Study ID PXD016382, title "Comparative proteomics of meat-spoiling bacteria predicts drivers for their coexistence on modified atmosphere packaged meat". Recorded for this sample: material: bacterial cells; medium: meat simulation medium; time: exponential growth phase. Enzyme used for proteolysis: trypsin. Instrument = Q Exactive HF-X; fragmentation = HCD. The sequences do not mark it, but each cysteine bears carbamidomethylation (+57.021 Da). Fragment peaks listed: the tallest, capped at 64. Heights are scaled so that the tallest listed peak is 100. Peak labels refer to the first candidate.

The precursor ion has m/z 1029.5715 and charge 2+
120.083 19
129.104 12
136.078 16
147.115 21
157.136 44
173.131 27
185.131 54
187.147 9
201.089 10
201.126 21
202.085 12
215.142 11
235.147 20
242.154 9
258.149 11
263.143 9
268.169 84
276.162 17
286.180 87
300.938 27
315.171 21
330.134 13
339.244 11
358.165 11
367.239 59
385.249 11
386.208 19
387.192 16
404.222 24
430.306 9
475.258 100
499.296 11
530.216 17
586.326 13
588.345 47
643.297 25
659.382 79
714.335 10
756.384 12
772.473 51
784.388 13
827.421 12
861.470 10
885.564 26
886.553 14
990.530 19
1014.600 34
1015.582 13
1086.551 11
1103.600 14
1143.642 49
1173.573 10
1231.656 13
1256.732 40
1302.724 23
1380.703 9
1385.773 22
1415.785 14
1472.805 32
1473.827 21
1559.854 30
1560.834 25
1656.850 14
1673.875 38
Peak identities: {"147.12": "y(1)", "276.16": "y(2)", "404.22": "y(3)", "475.26": "y(4)", "588.35": "y(5)", "659.38": "y(6)", "772.47": "y(7)", "885.56": "y(8)", "1014.60": "y(9)", "1143.64": "y(10)", "1256.73": "y(11)", "1385.77": "y(12)", "1472.81": "y(13)", "1559.85": "y(14)", "1673.88": "y(15)", "185.13": "b(2)", "286.18": "b(3)", "385.25": "b(4)", "499.30": "b(5)", "586.33": "b(6)", "1173.57": "b(11)", "129.10": "y(1)-18", "258.15": "y(2)-18", "386.21": "y(3)-18", "387.19": "y(3)-17", "1656.85": "y(15)-17", "268.17": "b(3)-18", "367.24": "b(4)-18", "784.39": "b(8)-18", "157.14": "a(2)", "173.13": "TV-28 internal", "187.15": "IT-28 internal", "201.13": "TV internal", "202.09": "NS internal", "215.14": "IT internal", "315.17": "TVN internal"}
Top hit: AITVNSSELEEIIALAQEK
Certainty: 99%
Mods: none
Chemical formula: C89H152N22O33
Theoretical neutral mass: 2057.0892 Da
Precursor mass error: +19.1 ppm
Intensity explained: 74%
Cleavages seen: 17 of 18
Neutral mass: 2057.128 Da